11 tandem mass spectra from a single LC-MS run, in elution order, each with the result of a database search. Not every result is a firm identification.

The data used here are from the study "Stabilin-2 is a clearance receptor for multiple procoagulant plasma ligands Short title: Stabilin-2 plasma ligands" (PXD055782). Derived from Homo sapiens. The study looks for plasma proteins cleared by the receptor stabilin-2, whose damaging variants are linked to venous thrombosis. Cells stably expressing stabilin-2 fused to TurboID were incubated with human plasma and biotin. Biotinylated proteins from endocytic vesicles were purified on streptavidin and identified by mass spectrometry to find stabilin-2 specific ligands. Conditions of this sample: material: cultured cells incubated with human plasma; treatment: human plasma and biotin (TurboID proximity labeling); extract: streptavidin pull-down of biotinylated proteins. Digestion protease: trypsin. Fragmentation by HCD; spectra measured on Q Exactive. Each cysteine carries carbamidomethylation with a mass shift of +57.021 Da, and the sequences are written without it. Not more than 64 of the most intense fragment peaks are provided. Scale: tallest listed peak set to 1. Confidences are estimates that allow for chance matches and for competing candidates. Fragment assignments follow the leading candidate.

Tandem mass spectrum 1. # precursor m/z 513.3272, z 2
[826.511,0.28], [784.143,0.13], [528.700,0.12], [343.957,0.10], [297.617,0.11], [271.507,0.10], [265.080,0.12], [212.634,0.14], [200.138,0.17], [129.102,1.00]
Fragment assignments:
826.511: y7
200.138: b2 +KA
Sequence: KASLLPLQR
Match confidence: low, 60%
Observed mass: 1024.640 Da

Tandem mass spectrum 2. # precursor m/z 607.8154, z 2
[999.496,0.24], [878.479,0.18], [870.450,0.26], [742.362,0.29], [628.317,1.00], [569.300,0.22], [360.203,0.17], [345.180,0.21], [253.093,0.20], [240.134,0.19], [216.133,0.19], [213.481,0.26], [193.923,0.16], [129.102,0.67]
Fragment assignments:
360.203: y3 +QGR
628.317: y6 +PGN
742.362: y7 +N
870.450: y8 +K
999.496: y9 +E
216.133: b2 +SK
345.180: b3 +E
569.300: b5-H2O
Sequence: SKEKNPGNQGR
Match confidence: high, 99%
PTMs: none
Precursor error: -0.1 ppm
From protein: Transport and Golgi organization protein 1 homolog (MIA3, Q5JRA6)
Protein's organism: Homo sapiens
Observed mass: 1213.616 Da

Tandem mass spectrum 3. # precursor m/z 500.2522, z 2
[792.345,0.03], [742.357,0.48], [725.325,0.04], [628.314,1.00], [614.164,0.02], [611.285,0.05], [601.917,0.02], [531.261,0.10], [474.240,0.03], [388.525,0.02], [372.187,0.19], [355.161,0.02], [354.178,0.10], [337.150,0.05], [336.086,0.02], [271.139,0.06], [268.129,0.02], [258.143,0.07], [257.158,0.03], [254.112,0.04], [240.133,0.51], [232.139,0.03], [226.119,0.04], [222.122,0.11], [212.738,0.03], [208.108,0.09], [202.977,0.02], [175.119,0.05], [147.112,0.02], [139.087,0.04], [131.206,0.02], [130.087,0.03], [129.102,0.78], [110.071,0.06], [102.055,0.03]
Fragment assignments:
175.119: y1 +R
232.139: y2 +G
474.240: y4 +NQ
531.261: y5 +G
628.314: y6 +P
742.357: y7 +N
258.143: b2 +EK
372.187: b3 +N
611.285: y6-NH3
725.325: y7-NH3
240.133: b2-H2O
354.178: b3-H2O
355.161: b3-NH3
226.119: b4-H2O 2+
102.055: a1
Sequence: EKNPGNQGR
Match confidence: high, 99%
PTMs: none
Precursor error: +0.5 ppm
From protein: Transport and Golgi organization protein 1 homolog (MIA3, Q5JRA6)
Protein's organism: Homo sapiens
Observed mass: 998.490 Da

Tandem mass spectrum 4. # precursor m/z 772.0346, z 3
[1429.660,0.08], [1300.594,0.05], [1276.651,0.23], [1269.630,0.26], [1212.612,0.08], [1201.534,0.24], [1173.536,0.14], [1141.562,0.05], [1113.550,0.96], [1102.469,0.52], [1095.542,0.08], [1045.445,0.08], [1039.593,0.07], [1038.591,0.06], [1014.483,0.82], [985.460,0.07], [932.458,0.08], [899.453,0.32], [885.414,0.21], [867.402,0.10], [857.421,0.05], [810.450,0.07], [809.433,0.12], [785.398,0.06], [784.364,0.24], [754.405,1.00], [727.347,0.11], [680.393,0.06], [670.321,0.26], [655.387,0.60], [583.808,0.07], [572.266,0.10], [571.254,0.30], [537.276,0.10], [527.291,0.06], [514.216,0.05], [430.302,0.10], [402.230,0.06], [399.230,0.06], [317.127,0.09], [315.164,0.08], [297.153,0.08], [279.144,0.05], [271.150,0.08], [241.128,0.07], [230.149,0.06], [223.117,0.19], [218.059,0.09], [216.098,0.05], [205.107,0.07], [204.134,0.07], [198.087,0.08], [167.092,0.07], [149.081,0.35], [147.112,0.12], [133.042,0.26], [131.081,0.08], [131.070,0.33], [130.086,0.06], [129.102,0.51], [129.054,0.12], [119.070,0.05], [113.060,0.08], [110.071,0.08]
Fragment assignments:
147.112: y1 +K
204.134: y2 +G
402.230: y4 +PT
655.387: y6 +PR
899.453: y8 +DE
1014.483: y9 +D
1113.550: y10 +V
1212.612: y11 +V
1269.630: y12 +G
1429.660: y13 +C
271.150: b2 +NR
571.254: b5 +QGD
670.321: b6 +V
727.347: b7 +G
784.364: b8 +G
885.414: b9 +T
1045.445: b10 +C
1102.469: b11 +G
1201.534: b12 +V
1300.594: b13 +V
129.102: y1-H2O
130.086: y1-NH3
1095.542: y10-H2O
867.402: b9-H2O
514.216: b10-H2O 2+
857.421: a9
1173.536: a12
198.087: internal GGT-H2O
216.098: internal GGT
218.059: internal CG
315.164: internal VGGT
317.127: internal CGV
133.042: imm C(cam)
Sequence: NRQGDVGGTCGVVDDEPRPTGK
Match confidence: high, 99%
PTMs: only the fixed ones
Precursor error: +2.2 ppm
From protein: A disintegrin and metalloproteinase with thrombospondin motifs 1 (ADAMTS1, Q9UHI8)
Protein's organism: Homo sapiens
Observed mass: 2313.082 Da

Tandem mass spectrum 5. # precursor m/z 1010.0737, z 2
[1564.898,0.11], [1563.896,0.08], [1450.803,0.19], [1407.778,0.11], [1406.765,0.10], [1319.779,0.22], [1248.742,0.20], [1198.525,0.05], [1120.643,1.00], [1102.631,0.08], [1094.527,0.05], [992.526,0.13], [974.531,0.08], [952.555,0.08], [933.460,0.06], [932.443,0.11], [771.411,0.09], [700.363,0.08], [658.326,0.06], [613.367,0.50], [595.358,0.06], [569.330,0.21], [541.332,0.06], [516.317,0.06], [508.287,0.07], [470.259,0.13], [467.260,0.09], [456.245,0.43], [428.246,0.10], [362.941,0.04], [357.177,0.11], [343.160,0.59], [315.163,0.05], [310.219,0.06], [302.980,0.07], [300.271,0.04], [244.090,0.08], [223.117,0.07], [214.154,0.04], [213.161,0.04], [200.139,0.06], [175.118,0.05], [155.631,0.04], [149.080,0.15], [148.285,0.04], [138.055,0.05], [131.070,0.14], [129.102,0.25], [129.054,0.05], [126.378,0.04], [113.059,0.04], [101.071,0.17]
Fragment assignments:
516.317: y5
613.367: y6 +P
952.555: y10
1120.643: y12 +PA
1248.742: y13 +K
1319.779: y14 +A
1450.803: y15 +M
1563.896: y16 +I
343.160: b3 +VDQ
456.245: b4 +I
569.330: b5 +I
700.363: b6 +M
771.411: b7 +A
1406.765: b14
129.102: y1-H2O
595.358: y6-H2O
1102.631: y12-H2O
315.163: a3
428.246: a4
541.332: a5
200.139: internal AK
244.090: internal DQ
357.177: internal DQI
467.260: internal PPSGK
470.259: internal DQII
508.287: internal PAGGPK
101.071: imm Q
1407.778: b14 isotope
1564.898: y16 isotope
Sequence: VDQIIMAKPAGGPKPPSGKK
Match confidence: fairly high, 90%
PTMs: none
Precursor error: -0.9 ppm
From protein: T-complex protein 1 subunit theta (CCT8, P50990)
Protein's organism: Homo sapiens
Observed mass: 2018.133 Da

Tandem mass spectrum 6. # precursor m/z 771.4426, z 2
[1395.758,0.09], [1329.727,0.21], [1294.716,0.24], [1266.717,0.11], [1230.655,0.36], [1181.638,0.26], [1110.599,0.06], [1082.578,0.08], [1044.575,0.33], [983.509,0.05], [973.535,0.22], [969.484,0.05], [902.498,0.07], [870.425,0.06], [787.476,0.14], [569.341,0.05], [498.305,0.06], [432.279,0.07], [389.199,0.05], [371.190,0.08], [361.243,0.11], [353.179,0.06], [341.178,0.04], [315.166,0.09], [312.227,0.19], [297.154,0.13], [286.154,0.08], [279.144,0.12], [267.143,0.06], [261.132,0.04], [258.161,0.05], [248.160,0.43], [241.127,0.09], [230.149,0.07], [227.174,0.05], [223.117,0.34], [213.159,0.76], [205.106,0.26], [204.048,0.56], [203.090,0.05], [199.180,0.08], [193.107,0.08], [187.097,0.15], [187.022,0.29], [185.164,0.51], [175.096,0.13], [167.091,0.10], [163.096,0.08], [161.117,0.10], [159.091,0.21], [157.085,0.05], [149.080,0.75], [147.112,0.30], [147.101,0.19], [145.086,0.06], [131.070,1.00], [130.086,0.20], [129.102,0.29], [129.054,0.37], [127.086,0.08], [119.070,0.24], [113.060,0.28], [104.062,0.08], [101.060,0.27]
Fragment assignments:
147.112: y1 +K
248.160: y2 +T
361.243: y3 +L
432.279: y4 +A
787.476: y7 +RQA
902.498: y8 +D
973.535: y9 +A
1044.575: y10 +A
1230.655: y11 +W
1329.727: y12 +V
213.159: b2 +LV
312.227: b3 +V
498.305: b4 +W
569.341: b5 +A
1110.599: b10
1181.638: b11 +A
1294.716: b12 +L
1395.758: b13 +T
129.102: y1-H2O
130.086: y1-NH3
230.149: y2-H2O
185.164: a2
258.161: internal VW-CO
286.154: internal VW
159.091: imm W
Sequence: LVVWAADRQAALTK
Match confidence: high, 99%
PTMs: none
Precursor error: -1.2 ppm
From protein: Methylcrotonoyl-CoA carboxylase subunit alpha, mitochondrial (MCCC1, Q96RQ3)
Protein's organism: Homo sapiens
Observed mass: 1540.871 Da

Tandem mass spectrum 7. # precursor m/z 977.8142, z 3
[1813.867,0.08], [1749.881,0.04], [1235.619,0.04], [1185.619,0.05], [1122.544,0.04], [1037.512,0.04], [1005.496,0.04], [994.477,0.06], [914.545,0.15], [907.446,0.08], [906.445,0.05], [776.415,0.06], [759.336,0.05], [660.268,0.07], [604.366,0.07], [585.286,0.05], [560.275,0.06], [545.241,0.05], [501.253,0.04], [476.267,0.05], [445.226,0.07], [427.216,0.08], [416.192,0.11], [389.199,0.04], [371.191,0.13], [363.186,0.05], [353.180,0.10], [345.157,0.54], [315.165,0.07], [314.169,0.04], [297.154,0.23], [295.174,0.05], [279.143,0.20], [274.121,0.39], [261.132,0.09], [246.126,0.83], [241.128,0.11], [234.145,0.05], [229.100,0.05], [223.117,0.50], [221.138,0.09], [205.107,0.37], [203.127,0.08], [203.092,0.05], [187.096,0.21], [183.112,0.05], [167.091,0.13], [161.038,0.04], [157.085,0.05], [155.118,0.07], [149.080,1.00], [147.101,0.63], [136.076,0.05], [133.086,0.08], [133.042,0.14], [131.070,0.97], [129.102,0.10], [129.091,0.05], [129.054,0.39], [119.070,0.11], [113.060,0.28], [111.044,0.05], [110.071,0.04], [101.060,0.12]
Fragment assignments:
234.145: y2 +SK
363.186: y3 +E
476.267: y4 +I
604.366: y5 +K
776.415: y7 +GD
994.477: y9 +AM[Oxidation]
1122.544: y10 +Q
1235.619: y11 +I
1813.867: y17
907.446: y17 2+
1037.512: y19 2+ +FI
274.121: b2 +CL
345.157: b3 +A
416.192: b4 +A
545.241: b5 +E
660.268: b6 +D
759.336: b7 +V
129.102: y1-H2O
1749.881: y17-CH4SO
133.042: a1
246.126: a2
314.169: internal DVV
110.071: imm H
Sequence: CLAAEDVVFIGPDTHAIQAM[Oxidation]GDKIESK
Match confidence: high, 99%
PTMs: oxidation on M20
Precursor error: +1.8 ppm
From protein: Propionyl-CoA carboxylase alpha chain, mitochondrial (PCCA, P05165)
Protein's organism: Homo sapiens
Observed mass: 2930.421 Da

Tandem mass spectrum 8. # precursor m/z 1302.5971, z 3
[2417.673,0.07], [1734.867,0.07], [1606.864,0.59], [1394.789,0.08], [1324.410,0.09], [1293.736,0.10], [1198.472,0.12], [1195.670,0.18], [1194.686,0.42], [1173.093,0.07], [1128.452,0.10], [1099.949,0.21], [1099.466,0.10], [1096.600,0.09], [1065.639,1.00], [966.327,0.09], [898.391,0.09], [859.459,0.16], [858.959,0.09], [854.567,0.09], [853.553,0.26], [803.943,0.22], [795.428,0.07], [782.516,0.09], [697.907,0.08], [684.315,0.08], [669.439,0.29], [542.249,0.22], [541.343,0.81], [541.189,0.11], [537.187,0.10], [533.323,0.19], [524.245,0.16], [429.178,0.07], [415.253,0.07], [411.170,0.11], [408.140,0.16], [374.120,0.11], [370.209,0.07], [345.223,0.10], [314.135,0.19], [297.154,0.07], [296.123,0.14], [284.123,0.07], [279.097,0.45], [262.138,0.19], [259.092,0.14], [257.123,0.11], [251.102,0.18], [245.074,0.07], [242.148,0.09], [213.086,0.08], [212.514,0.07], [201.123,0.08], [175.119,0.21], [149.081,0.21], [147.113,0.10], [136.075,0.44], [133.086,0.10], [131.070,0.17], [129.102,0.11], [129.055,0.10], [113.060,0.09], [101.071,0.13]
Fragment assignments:
175.119: y1 +R
345.223: y3 +GI
541.343: y5 +PV
669.439: y6 +K
782.516: y7 +I
853.553: y8 +A
1065.639: y10 +PD
533.323: y10 2+
1194.686: y11 +E
1293.736: y12 +V
1394.789: y13 +T
697.907: y13 2+
1606.864: y15 +PD
803.943: y15 2+
279.097: b2 +YD
408.140: b3 +E
537.187: b4 +E
966.327: b9
795.428: y15-NH3 2+
858.959: y16-H2O 2+
859.459: y16-NH3 2+
251.102: a2
201.123: internal LS
213.086: internal PD
242.148: internal QL
245.074: internal DE
257.123: internal QQ
259.092: internal EE
284.123: internal PDA
296.123: internal PDT-H2O
314.135: internal PDT
370.209: internal QLQ
374.120: internal DEE
101.071: imm Q
136.075: imm Y
Sequence: YDEEGGGEEDQDYDLSQLQQPDTVEPDAIKPVGIR
Match confidence: fairly high, 90%
PTMs: none
Precursor error: -1.7 ppm
From protein: Cadherin-2 (CDH2, P19022)
Protein's organism: Homo sapiens
Observed mass: 3904.769 Da

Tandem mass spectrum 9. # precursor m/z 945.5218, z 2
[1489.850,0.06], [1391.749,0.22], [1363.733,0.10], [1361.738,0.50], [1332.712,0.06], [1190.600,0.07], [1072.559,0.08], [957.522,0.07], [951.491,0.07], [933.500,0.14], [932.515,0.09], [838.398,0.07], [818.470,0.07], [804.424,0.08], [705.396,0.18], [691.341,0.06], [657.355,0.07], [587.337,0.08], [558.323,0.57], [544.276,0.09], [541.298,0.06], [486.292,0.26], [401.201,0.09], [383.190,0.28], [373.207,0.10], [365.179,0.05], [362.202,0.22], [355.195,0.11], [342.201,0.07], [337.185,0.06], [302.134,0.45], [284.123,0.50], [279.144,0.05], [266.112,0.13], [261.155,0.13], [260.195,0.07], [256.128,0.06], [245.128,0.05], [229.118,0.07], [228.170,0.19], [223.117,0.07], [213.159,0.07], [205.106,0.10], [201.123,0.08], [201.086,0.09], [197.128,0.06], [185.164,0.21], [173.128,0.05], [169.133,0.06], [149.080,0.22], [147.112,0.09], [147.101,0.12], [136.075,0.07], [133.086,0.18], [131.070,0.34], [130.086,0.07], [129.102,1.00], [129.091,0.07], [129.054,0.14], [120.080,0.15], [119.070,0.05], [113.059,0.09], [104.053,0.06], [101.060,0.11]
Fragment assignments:
147.112: y1 +K
261.155: y2 +N
362.202: y3 +T
558.323: y5 +PV
705.396: y6 +F
818.470: y7 +I
933.500: y8 +D
1361.738: y12
201.086: b2 +EA
302.134: b3 +T
401.201: b4 +V
1072.559: b10
1332.712: b12 +IF
129.102: y1-H2O
130.086: y1-NH3
541.298: y5-NH3
284.123: b3-H2O
383.190: b4-H2O
373.207: a4
169.133: internal PV-CO
173.128: internal TV-CO
197.128: internal PV
201.123: internal TV
228.170: internal VK
229.118: internal ID
245.128: internal PF
342.201: internal IDI
544.276: internal PFAID
657.355: internal PFAIDI
120.080: imm F
Sequence: EATVKPFAIDIFPVTNK
Match confidence: high, 99%
PTMs: none
Precursor error: -0.4 ppm
From protein: Inactive C-alpha-formylglycine-generating enzyme 2 (SUMF2, Q8NBJ7)
Protein's organism: Homo sapiens
Observed mass: 1889.029 Da

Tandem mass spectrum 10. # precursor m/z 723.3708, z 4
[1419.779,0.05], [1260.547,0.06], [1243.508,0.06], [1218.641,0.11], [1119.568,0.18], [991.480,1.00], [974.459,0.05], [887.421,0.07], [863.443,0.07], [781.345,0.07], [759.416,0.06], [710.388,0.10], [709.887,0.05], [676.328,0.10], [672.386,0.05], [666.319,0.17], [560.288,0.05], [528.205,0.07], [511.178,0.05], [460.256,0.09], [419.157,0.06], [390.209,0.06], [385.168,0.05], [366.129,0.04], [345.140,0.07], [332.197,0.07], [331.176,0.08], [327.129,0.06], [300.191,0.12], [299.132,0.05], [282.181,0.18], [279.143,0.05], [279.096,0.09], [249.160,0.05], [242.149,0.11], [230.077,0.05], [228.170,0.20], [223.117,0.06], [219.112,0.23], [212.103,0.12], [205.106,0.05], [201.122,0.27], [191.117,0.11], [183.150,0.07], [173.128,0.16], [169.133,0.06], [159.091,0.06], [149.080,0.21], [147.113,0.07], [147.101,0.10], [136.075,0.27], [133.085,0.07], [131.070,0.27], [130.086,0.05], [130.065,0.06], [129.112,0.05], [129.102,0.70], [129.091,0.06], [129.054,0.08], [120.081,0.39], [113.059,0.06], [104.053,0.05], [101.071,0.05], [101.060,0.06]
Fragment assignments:
390.209: y3 +TNR
666.319: y5 +FE
781.345: y6 +D
991.480: y8 +PI
1119.568: y9 +K
560.288: y9 2+
1218.641: y10 +V
709.887: y12 2+ +TV
759.416: y13 2+ +V
219.112: b2 +FA
332.197: b3 +I
460.256: b4 +Q
676.328: b6 +TD
887.421: b8 +PN
974.459: b9 +S
1260.547: b12 +NDG
1243.508: b12-NH3
191.117: a2
282.181: internal VTV-H2O
299.132: internal PNS
300.191: internal VTV
327.129: internal DPN
345.140: internal QTD
528.205: internal PNSND
101.071: imm Q
120.081: imm F
129.112: imm R
Sequence: FAIQTDPNSNDGLVTVVKPIDFETNR
Match confidence: high, 99%
PTMs: none
Precursor error: +1.1 ppm
From protein: Cadherin-2 (CDH2, P19022)
Protein's organism: Homo sapiens
Observed mass: 2889.454 Da

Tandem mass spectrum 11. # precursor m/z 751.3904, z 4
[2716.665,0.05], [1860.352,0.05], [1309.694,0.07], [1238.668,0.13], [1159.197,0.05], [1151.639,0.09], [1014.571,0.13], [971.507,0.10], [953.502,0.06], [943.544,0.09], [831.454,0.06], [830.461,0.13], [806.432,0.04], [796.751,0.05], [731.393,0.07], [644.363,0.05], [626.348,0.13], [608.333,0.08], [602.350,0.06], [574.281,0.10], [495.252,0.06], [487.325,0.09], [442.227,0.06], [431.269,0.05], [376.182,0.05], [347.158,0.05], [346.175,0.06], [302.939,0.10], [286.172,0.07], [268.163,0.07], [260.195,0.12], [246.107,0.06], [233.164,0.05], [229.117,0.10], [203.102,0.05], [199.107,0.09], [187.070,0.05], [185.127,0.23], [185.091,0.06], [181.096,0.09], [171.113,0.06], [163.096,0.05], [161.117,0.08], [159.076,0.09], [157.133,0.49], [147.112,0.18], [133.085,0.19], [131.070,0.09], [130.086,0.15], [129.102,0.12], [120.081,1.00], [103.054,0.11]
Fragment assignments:
147.112: y1 +K
260.195: y2 +I
487.325: y4 +NL
602.350: y5 +D
731.393: y6 +E
830.461: y7 +V
943.544: y8 +I
1014.571: y9 +A
1151.639: y10 +H
1238.668: y11 +S
1309.694: y12 +A
185.127: b2 +AL
286.172: b3 +T
644.363: b7
129.102: y1-H2O
130.086: y1-NH3
268.163: b3-H2O
626.348: b7-H2O
971.507: b10-H2O
157.133: a2
159.076: internal TG
171.113: internal PT-CO
181.096: internal PT-H2O
185.091: internal TT-H2O
187.070: internal DA
199.107: internal PT
203.102: internal TT
229.117: internal ID
246.107: internal TGS
346.175: internal PTF
347.158: internal TTGS
376.182: internal FID
120.081: imm F
Sequence: ALTTGSLPTFIDAGSNFASHAIVEDNLIK
Match confidence: high, 99%
PTMs: none
Precursor error: -2.4 ppm
From protein: GPI ethanolamine phosphate transferase 3, catalytic subunit (PIGO, Q8TEQ8)
Protein's organism: Homo sapiens
Observed mass: 3001.532 Da